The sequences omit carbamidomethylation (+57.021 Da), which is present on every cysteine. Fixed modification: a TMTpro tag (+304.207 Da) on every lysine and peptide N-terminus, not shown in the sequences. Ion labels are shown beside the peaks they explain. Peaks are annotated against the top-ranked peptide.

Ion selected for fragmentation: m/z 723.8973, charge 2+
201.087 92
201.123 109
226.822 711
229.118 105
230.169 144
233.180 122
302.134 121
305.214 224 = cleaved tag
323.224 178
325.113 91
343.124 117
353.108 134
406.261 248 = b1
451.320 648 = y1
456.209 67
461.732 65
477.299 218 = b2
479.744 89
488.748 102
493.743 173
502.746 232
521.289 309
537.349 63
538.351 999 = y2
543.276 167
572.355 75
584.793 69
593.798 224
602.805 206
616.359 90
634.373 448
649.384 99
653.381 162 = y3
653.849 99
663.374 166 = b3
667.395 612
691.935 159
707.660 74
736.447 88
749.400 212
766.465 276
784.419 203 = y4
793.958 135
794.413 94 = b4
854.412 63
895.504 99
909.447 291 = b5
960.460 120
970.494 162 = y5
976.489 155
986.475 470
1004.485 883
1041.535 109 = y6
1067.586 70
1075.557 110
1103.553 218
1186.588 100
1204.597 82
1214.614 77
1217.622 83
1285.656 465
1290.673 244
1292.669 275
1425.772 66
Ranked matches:
#1 TAWMDSK	near certain
Chemical formula: C52[13C]14H105N11[15N]4O18S
Backbone bonds with an ion: 6 of 6
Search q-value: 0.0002

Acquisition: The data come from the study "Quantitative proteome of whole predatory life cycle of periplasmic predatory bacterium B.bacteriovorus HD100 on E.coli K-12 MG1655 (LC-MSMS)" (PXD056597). The analysed material came from Bdellovibrio bacteriovorus HD100. Recorded for this sample: strain: HD100 and K-12 MG1655; material: cell pellet; genotype: wild type; medium: Ca/HEPES buffer. The proteins underwent trypsin digestion. Instrument | Orbitrap Fusion Lumos.